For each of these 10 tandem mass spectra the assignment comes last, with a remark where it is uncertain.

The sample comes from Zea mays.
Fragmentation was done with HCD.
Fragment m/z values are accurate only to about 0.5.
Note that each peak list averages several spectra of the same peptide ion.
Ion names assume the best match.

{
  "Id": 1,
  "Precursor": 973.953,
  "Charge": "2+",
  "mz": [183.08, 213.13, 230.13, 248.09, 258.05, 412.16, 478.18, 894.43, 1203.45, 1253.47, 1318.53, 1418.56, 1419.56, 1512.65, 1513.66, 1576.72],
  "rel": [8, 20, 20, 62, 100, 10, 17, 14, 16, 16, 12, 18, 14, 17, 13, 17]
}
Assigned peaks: a3 or y2-H2O 230.13, y2 248.09, b3 258.05, y4 478.18, y9 1203.45, y11 1418.56, y11 M+1 1419.56, y13 1576.72
Candidate: GVTLSATNYM[Oxidation]HDYMVTK (moderate, 80%) or GVTLSATNYMHDYM[Oxidation]VTK (very low, 5%)
The peaks do not settle the modification site.

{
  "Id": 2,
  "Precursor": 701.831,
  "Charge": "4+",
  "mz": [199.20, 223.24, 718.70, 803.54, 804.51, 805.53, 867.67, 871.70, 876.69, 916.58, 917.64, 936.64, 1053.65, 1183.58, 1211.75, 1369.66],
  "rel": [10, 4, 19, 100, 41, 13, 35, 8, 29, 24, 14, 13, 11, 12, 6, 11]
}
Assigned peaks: y13^2 718.70, y7 803.54, y7 M+1 804.51, b15-H2O^2 867.67, b15^2 or y15-NH3^2 876.69, y8 916.58, y8 M+1 917.64, y9 1053.65, b10 1183.58, y11 1211.75, b11 1369.66
Candidate: FDTNEGRDTFWHSSAHILGESLER (high, 90%)
Modified residues: none; Formula: C122H178N36O41; Calculated monoisotopic mass: 2803.2950 Da; Share of listed intensity explained: 86%; Order not fixed by the main ion series: F1-F10, H12-S13, S14-A15, L18-R24

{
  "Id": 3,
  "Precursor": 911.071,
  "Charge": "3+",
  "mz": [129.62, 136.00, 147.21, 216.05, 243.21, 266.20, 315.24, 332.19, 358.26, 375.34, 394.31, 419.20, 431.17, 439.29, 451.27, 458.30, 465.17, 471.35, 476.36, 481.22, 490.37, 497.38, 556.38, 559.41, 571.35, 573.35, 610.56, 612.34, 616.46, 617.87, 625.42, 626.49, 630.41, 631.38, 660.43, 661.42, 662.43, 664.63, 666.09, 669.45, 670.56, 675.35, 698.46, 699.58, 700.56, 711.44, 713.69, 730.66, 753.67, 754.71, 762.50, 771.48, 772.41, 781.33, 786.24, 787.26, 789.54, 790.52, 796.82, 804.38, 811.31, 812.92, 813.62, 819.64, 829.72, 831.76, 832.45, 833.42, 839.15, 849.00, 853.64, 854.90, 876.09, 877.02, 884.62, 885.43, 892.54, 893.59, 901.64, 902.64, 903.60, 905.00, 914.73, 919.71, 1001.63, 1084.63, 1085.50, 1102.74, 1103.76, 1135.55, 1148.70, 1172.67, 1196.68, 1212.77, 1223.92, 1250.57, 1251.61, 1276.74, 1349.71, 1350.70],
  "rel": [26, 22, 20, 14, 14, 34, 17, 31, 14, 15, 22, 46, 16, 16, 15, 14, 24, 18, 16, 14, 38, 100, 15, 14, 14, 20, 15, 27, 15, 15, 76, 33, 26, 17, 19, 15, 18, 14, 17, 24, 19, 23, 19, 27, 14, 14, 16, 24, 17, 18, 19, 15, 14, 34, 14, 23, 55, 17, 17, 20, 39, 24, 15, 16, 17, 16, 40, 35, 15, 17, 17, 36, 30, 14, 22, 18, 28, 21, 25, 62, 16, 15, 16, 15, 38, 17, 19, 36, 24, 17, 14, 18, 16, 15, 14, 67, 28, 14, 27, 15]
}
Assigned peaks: Imm-Y 136.00, b2 266.20, b3 394.31, b5 612.34, b6 669.45, b12^2 675.35, b14^2 812.92, b7 832.45, b10 1135.55, b11 1250.57, b11 M+1 1251.61, b12 1349.71, b12 M+1 1350.70
Candidate: HQQAFGYSSEDVQM[Oxidation]VIESM[Oxidation]ASQGK[Acetyl] (high, 90%)
Modified residues: oxidation on M14, oxidation on M19 and acetylation on K24; Formula: C114H175N31O43S2; Calculated monoisotopic mass: 2730.1901 Da; Share of listed intensity explained: 16%; Protein match: Ferredoxin-dependent glutamate synthase, chloroplastic (GLSF, P23225); Taxon: Zea mays; Order not fixed by the main ion series: H1-Q2, A4-F5, S8-E10, Q13-M14, V15-K24

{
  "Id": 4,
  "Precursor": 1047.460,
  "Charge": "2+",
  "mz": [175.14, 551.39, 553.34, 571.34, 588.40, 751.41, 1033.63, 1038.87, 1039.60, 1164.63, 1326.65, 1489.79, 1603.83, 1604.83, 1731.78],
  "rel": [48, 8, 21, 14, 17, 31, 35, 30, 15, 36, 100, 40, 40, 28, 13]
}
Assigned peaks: y1 175.14, b6-NH3 588.40, b7-NH3 751.41, prec-H2O^2 1038.87, y11 1326.65, y12 1489.79, y13 1603.83, y13 M+1 1604.83, y14 1731.78
Candidate: GGTFQNYYMYHGGTNLDR (high, 90%)
Modified residues: none; Formula: C92H128N26O29S; Calculated monoisotopic mass: 2092.9061 Da; Share of listed intensity explained: 73%; Order not fixed by the main ion series: G1-F4, Y8-D17

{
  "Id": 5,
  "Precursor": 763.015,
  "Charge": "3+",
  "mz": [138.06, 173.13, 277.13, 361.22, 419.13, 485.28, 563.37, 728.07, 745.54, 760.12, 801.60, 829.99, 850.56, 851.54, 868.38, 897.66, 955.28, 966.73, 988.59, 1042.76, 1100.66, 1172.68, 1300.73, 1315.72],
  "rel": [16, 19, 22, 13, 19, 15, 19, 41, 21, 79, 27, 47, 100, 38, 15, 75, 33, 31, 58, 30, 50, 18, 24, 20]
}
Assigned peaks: b4-H2O 361.22, y9-H2O^2 or b10-H2O^2 485.28, y5 563.37, y7-H2O 745.54, y14^2 760.12, y8 850.56, y8 M+1 851.54, y17^2 897.66, y18^2 955.28, y10 1100.66, y12 1300.73
Candidate: GFSSDAGFAM[Oxidation]EAIHSLSASETR (high, 90%)
Modified residues: oxidation on M10; Formula: C96H147N27O36S; Calculated monoisotopic mass: 2286.0223 Da; Share of listed intensity explained: 56%; Order not fixed by the main ion series: G1-S4, A6-F8, A9-M10, E11-A12, I13-H14, S15-S17, A18-R22

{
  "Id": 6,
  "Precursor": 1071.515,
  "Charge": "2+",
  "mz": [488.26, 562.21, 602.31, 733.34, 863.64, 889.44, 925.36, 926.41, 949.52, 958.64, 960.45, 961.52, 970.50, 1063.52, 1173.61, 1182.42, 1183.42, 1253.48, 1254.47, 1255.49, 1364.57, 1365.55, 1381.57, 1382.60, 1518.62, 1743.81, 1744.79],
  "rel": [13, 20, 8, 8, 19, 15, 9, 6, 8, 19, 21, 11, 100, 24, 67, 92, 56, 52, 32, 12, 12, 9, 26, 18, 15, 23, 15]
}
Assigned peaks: y6 602.31, a8 733.34, b9 889.44, y8 925.36, y8 M+1 926.41, y18^2 958.64, b10 960.45, b10 M+1 961.52, y10 1182.42, y10 M+1 1183.42, y11 1253.48, y11 M+1 1254.47, y12-NH3 1364.57, y12-NH3 M+1 1365.55, y12 1381.57, y12 M+1 1382.60, y13 1518.62, y16 1743.81, y16 M+1 1744.79
Candidate: ILATPGAHQAPC[Carbamidomethyl]C[Carbamidomethyl]YDALGAR (high, 90%)
Modified residues: carbamidomethylation on C12 and carbamidomethylation on C13; Formula: C91H144N28O28S2; Calculated monoisotopic mass: 2141.0146 Da; Share of listed intensity explained: 63%; Order not fixed by the main ion series: A3-T4, P5-A7, P11-C12, C13-Y14, D15-R20

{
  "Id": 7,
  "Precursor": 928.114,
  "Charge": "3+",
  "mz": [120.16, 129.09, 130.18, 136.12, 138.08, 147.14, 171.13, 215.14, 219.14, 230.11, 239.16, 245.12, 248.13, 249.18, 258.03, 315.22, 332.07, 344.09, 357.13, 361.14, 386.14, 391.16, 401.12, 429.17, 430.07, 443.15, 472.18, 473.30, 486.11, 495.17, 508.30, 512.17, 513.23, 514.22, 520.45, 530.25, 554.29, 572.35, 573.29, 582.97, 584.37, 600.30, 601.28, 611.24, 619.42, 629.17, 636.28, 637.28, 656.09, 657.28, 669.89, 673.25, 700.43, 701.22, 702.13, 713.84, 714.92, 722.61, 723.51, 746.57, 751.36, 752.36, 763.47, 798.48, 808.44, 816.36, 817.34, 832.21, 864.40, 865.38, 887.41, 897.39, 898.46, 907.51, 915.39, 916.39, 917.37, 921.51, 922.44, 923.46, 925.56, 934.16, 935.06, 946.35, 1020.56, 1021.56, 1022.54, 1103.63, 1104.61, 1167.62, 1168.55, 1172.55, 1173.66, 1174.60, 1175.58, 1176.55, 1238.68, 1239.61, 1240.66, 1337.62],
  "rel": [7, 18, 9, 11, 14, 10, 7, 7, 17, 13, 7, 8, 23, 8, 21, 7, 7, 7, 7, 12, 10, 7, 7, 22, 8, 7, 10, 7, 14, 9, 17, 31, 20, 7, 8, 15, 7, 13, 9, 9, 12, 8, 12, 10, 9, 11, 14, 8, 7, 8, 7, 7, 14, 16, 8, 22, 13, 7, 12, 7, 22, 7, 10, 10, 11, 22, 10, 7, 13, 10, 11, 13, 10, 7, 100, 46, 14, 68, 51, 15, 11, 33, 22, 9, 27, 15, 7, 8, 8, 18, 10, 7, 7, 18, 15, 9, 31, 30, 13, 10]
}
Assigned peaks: Imm-F 120.16, y1-H2O or b2^2 129.09, y1 147.14, y2-H2O 230.11, b2-H2O 239.16, y2 248.13, y3 361.14, b3 386.14, y4 508.30, b5-H2O 554.29, b5 572.35, y10^2 584.37, y5 636.28, y5 M+1 637.28, b6 701.22, b6 M+1 702.13, b13^2 723.51, y6 751.36, y6 M+1 752.36, b15^2 808.44, b7 816.36, b7 M+1 817.34, y7 864.40, a8 887.41, b8-H2O 897.39, b8 915.39, b8 M+1 916.39, y8 921.51, y8 M+1 922.44, y17-H2O^2 925.56, y17^2 934.16, y9 1020.56, y9 M+1 1021.56, y10 1167.62, y10 M+1 1168.55, b10 1172.55, b10 M+1 1173.66, y11 1238.68, y11 M+1 1239.61, y12 1337.62
Candidate: KQESVEDVPC[Carbamidomethyl]GN[Deamidated]TVAM[Oxidation]VGLDQFITK (very high, 98%)
Modified residues: carbamidomethylation on C10, deamidation on N12 and oxidation on M16; Formula: C118H192N30O43S2; Calculated monoisotopic mass: 2781.3201 Da; Share of listed intensity explained: 55%; Order not fixed by the main ion series: K1-E3, S4-V5, P9-C10, G11-T13

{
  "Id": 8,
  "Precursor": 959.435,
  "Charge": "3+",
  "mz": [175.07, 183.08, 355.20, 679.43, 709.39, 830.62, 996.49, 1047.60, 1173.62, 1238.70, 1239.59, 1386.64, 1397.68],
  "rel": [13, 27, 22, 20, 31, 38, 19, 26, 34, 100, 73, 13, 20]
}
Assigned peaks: b6^2 355.20, b6 709.39, b15^2 830.62, b9 996.49, b22^2 or b12 1238.70
Candidate: KC[Carbamidomethyl]VAHLTGEGNAFC[Carbamidomethyl]DLPEDTM[Oxidation]LPGEV (low, 60%)

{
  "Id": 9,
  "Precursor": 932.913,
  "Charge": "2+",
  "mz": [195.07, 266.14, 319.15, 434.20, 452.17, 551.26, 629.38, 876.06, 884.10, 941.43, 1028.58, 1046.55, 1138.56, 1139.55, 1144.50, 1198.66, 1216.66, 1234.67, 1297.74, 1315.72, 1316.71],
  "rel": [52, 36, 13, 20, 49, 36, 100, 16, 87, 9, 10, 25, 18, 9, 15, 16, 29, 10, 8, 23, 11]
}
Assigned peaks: b2 195.07, b3 266.14, y3 or b4-H2O 319.15, b5-H2O 434.20, b5 452.17, b6 551.26, y7 629.38, prec-H3PO4^2 884.10, y12-H3PO4 1046.55, b13-H3PO4 1138.56, b13-H3PO4 M+1 1139.55, y12 1144.50, y14-H3PO4 1216.66, y14-NH3 1297.74, y15-H3PO4 1315.72, y15-H3PO4 M+1 1316.71
Candidate: HGAADVGLSSSSS[Phospho]PAAASGR (moderate, 70%) or HGAADVGLSSS[Phospho]SSPAAASGR (very low, 5%) or HGAADVGLSSSS[Phospho]SPAAASGR (very low, 5%)
The peaks do not settle the modification site.

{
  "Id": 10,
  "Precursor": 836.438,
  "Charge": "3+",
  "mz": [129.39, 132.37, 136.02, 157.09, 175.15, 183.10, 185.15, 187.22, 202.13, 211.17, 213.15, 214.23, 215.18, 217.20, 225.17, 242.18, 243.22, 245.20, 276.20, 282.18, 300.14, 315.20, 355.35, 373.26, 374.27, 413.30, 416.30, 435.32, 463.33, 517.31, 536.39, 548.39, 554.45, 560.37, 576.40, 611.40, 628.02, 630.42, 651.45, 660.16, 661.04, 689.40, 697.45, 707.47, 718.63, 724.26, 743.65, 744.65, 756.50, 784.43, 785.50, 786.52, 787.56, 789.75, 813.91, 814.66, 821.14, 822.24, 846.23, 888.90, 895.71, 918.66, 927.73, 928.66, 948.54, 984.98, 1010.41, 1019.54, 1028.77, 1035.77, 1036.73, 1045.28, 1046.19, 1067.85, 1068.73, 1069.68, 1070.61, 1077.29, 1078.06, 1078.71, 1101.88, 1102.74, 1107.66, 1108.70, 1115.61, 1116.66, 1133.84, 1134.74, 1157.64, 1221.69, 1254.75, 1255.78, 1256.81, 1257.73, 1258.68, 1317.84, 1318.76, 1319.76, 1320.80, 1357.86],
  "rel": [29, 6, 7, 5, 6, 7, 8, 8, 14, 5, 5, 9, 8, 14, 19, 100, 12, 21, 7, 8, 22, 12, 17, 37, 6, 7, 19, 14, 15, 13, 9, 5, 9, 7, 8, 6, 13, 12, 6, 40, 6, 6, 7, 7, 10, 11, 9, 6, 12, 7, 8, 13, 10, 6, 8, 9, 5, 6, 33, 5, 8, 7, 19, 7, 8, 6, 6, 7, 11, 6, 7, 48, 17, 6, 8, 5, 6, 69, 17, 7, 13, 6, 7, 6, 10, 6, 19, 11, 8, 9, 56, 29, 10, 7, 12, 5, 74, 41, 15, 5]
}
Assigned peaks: Imm-Y 136.02, y1 175.15, a2 or y2-H2O 214.23, b2-NH3 225.17, b2 242.18, b3 355.35, y4 416.30, b4-NH3 435.32, y5 517.31, y11^2 611.40, y6 630.42, y12^2 660.16, y19^3 718.63, y13^2 724.26, y7 743.65, y7 M+1 744.65, y20^3 756.50, y15^2 846.23, y16^2 927.73, y17^2 984.98, y18^2 1028.77, y19^2 1077.29, y10-NH3 1107.66, y20^2 1133.84, y11 1221.69, y12 1318.76, y12 M+1 1319.76
Candidate: IQLPSDYPFKPPSFM[Oxidation]LLTPSGR (very high, 99%)
Modified residues: oxidation on M15; Formula: C117H179N27O32S; Calculated monoisotopic mass: 2506.2930 Da; Share of listed intensity explained: 43%; Order not fixed by the main ion series: I1-Q2, P8-F9, P12-M15, P19-G21